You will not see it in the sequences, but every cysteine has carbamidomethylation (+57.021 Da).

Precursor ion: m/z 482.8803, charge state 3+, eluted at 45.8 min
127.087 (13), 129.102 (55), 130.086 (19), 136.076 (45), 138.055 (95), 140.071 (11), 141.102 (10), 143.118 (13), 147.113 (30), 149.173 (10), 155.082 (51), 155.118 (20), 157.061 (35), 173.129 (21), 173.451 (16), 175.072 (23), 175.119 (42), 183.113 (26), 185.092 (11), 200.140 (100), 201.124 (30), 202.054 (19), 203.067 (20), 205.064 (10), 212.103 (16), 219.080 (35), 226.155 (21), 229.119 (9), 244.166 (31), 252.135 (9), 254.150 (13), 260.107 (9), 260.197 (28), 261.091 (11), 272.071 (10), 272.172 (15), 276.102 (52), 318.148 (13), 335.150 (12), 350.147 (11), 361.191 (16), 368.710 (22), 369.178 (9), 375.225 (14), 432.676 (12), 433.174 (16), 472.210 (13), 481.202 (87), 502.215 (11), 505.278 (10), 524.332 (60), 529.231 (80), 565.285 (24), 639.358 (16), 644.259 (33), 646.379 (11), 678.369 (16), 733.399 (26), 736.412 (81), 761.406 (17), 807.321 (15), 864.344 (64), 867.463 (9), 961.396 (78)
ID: AM(+15.99)GLPPGYDGHCR
ID confidence: 99%
Mods: oxidation on M2
Precursor mass error: +0.7 ppm
Intensity explained: 40%
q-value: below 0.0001
Protein: Glutamate--tRNA ligase (gltX, Q8RDZ8)
Species: Fusobacterium nucleatum
Measured neutral mass: 1445.619 Da
Ions assigned: {"175.12": "y1", "335.15": "y2", "472.21": "y3", "529.23": "y4", "644.26": "y5", "807.32": "y6", "864.34": "y7", "432.68": "y7(2+)", "961.40": "y8", "481.20": "y8(2+)", "219.08": "b2", "276.10": "b3", "155.08": "b2-CH4SO", "212.10": "b3-CH4SO", "565.29": "b6-H2O", "252.14": "int PPG", "318.15": "int M(+15.99)GL", "433.17": "int PGYD", "136.08": "Y immonium"}

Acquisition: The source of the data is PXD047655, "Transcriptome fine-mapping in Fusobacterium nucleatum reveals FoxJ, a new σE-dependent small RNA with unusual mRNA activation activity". This sample is of Fusobacterium nucleatum subsp. nucleatum ATCC 23726 origin. Sample details: strain: ATCC 23726; material: cells; genome: NZ_CP028109.1. The digest was prepared with trypsin. The fragmentation method was HCD, and the measurements were made on Orbitrap Fusion.